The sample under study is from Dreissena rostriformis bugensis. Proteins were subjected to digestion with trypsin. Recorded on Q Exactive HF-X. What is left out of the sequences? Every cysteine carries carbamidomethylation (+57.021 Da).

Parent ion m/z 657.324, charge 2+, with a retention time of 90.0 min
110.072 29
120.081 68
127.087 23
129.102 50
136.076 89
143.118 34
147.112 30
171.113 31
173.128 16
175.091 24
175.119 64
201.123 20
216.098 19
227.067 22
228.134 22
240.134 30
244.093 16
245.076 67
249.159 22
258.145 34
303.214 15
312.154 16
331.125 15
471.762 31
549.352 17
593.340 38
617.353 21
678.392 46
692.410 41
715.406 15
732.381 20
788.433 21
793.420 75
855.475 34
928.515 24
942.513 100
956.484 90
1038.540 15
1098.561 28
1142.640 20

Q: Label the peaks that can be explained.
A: 175.119 -> y1, 303.214 -> y2, 549.352 -> y4, 678.392 -> y5, 793.420 -> y6, 956.484 -> y7, 245.076 -> b2, 227.067 -> b2-H2O, 120.081 -> Imm-F, 136.076 -> Imm-Y

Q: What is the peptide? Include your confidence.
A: EDIYDEFVKR (very high)